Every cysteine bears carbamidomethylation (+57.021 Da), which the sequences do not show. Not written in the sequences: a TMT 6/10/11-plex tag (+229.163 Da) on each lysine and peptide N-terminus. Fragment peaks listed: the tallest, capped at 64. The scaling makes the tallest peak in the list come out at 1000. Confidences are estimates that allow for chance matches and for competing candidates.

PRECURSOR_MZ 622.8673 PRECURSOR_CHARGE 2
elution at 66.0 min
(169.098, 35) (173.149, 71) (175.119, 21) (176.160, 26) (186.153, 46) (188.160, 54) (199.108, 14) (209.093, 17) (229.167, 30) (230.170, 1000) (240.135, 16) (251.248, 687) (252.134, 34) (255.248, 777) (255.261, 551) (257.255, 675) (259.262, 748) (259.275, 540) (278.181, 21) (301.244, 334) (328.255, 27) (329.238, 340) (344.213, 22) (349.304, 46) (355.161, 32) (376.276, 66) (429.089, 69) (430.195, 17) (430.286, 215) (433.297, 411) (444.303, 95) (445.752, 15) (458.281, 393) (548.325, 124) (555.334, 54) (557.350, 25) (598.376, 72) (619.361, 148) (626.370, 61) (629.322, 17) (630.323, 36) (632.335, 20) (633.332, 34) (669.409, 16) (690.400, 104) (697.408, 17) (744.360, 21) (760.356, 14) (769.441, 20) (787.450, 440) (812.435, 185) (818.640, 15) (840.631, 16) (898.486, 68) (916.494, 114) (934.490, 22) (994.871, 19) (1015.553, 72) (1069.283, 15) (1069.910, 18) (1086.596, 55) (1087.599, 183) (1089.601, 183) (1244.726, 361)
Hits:
1) VEPAADGK: near certain
Mods: only the fixed ones; Elemental formula: C49[13C]8H95N11[15N]2O17; Calculated monoisotopic mass: 1243.7178 Da; Intensity explained: 46%; Backbone bonds with an ion: 7 of 7; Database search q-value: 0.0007; From protein: Large ribosomal subunit protein eL28 (A0A3Q2DKE8); Residues: 51-58; Species: Cyprinodon variegatus; Cleavage: one end was not made by the enzyme
Annotated peaks: {"whole tag": 230.17, "internal PAA": 240.14, "a1": 301.24, "b1": 329.24, "internal PAAD": 355.16, "y1": 376.28, "a2": 430.29, "y2": 433.30, "b2": 458.28, "y3": 548.33, "b3": 555.33, "a4": 598.38, "y4": 619.36, "b4": 626.37, "a5": 669.41, "y5": 690.40, "b5": 697.41, "y6-H2O": 769.44, "y6": 787.45, "b6": 812.44, "y7-H2O": 898.49, "y7": 916.49, "prec": 1244.73}

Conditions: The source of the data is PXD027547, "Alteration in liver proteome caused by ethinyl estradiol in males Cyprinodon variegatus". Sampled organism(s): Cyprinodon variegatus. Conditions of this sample: run type: fraction series; material: liver; sex: male; TMT mix: 5 ethinyl estradiol 100 ng/L pools and 5 solvent control (DMSO) pools; time: 7 days exposure. The digestion used trypsin. Acquisition instrument: LTQ Orbitrap Elite.